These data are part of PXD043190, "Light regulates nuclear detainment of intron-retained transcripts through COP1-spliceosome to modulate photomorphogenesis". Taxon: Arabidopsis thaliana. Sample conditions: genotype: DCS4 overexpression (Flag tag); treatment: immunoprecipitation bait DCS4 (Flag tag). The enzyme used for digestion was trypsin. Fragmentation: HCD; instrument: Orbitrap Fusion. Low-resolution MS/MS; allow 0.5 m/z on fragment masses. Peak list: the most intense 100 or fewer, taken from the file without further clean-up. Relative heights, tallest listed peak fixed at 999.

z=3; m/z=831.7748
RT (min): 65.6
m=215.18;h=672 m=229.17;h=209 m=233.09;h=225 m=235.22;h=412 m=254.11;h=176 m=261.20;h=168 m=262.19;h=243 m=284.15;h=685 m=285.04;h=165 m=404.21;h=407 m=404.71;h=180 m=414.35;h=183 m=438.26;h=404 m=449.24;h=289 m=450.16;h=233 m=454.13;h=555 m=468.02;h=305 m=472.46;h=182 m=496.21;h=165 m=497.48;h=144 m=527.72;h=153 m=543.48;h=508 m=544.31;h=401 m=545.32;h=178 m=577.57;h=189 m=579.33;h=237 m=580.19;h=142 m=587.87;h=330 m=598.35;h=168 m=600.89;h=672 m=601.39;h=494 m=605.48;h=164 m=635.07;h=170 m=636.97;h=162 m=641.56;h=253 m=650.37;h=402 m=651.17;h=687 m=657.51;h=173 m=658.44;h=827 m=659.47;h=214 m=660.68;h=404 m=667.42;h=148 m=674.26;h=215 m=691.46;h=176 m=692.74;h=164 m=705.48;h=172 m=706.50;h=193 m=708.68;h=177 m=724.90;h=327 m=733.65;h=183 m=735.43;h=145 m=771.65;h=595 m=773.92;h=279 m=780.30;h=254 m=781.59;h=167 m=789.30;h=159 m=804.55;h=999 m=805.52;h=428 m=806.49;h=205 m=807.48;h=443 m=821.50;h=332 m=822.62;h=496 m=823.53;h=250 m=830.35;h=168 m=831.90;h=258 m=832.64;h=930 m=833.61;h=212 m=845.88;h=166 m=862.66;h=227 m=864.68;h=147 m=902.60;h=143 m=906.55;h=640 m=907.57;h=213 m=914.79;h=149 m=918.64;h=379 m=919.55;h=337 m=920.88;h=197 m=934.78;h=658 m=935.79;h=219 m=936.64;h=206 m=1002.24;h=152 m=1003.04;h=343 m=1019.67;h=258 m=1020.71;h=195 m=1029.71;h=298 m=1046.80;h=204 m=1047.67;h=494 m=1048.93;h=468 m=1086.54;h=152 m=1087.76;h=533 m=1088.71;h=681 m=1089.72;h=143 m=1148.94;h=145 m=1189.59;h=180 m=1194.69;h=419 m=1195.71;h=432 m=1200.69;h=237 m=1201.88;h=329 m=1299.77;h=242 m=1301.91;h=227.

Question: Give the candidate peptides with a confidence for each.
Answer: GNEHPGVIPADLVFIIDEKPHPV
Estimated confidence: 99%

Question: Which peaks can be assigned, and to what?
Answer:
215.18,y2+
284.15,b3-NH3+
438.26,b4+
449.24,y4+
468.02,y8++
577.57,y5+
600.89,b12++
641.56,b13-H2O++
650.37,b13++
691.46,b7+
706.50,y6+
804.55,b8+
805.52,b8+ isotope
821.50,y7+
845.88,y15++
1047.67,y9+
1194.69,y10+
1200.69,b12+
1299.77,b13+

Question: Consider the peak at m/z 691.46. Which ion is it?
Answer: Ion b7+ is the peak at m/z 691.46: the first 7 residues (GNEHPGV), charge 1+.